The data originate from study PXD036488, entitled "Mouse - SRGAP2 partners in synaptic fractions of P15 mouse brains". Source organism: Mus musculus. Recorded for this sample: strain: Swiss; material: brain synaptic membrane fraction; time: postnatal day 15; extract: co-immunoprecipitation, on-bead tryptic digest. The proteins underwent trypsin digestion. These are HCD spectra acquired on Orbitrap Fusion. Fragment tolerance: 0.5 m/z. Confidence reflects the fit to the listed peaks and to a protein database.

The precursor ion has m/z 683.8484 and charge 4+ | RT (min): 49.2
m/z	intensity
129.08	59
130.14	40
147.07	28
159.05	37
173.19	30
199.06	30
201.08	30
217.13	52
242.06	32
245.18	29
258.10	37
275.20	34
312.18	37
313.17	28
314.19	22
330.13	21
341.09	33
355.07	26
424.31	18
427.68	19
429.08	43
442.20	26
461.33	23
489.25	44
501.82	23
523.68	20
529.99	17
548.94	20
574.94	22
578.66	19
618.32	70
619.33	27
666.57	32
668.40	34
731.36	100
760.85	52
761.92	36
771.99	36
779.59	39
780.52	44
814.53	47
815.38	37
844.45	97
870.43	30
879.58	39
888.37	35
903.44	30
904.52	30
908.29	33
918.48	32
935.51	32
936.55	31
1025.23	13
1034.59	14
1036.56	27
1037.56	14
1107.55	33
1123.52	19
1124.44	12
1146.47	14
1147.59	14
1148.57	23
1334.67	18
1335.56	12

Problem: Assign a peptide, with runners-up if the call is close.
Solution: EAIQPKDDKNTMTDSTILLEDVQK
Reliability: 0.99

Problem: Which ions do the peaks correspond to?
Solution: 129.08 (y1-H2O); 147.07 (y1); 201.08 (b2); 245.18 (y4++); 275.20 (y2); 442.20 (b4); 489.25 (y4); 529.99 (y9++ or b14+++); 618.32 (y5); 619.33 (y5 iso1); 731.36 (y6); 844.45 (y7); 888.37 (b16++); 918.48 (y16++); 1146.47 (y20++)